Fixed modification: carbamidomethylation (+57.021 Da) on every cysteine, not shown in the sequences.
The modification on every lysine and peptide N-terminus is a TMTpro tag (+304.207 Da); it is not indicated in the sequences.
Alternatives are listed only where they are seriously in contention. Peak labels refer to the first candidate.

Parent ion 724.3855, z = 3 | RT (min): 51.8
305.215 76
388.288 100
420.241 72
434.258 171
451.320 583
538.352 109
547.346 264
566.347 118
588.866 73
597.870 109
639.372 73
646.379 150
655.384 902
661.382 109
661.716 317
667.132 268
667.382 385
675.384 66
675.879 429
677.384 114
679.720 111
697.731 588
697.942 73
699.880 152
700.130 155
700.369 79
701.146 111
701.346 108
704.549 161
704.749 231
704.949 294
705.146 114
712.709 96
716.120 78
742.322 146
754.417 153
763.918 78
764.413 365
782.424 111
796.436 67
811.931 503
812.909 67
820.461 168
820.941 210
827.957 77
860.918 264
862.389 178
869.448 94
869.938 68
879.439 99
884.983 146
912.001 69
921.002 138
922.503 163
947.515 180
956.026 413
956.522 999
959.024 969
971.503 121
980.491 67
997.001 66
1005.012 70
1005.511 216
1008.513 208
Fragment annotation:
- y1 +K, 451.32
- y2 +D, 566.35
- y4 +S[+79.9663]E, 862.39
- y8^2, 812.91
- y9^2 +I, 869.45
- b1 +E, 434.26
- b2 +I, 547.35
- b3 +N, 661.38
- b5^2 +KT, 597.87
- b6^2 +D, 655.38
- b9^2 +S[+79.9663]ED, 860.92
- y3-18, 677.38
- y4-98, 764.41
- y5-98, 879.44
- y6-98, 980.49
- y8-98^2, 763.92
- y9-98^2, 820.46
- b5-18^2, 588.87
- b6-18^2, 646.38
- b8-98^2, 754.42
- b9-98^2, 811.93
- tag ion, 305.22
Proposed sequence: EINKTDS[+79.9663]EDK
Reliability: probable, 90%
Alternative assignments: EINKT[+79.9663]DSEDK (outside chance, 5%)
The site of the modification is ambiguous.
Modifications: phosphorylation on S7 | Molecular formula: C71[13C]21H155N16[15N]6O34P | Calculated monoisotopic mass: 2170.1340 Da | Bonds covered: 7 of 9 | Observed mass: 2170.135 Da | Order taken from the database: K4-T5, S7-E8

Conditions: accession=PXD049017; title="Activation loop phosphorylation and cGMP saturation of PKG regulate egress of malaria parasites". Sampled organism(s): Plasmodium falciparum 3D7. Conditions of this sample: strain: 3D7; material: schizonts; treatment: compound 2 for 2 h then washout for 15 min; extract: phosphopeptides (SMOAC TiO2 and Fe-NTA), high pH reversed-phase fraction; tmt mix: PKG-GFP control, pkg T695A and pkg T695E lines (rapamycin treated), 3 biological x 2 technical replicates; fraction: 4. Protease: trypsin. Spectra were acquired by CID fragmentation; the instrument was Orbitrap Eclipse.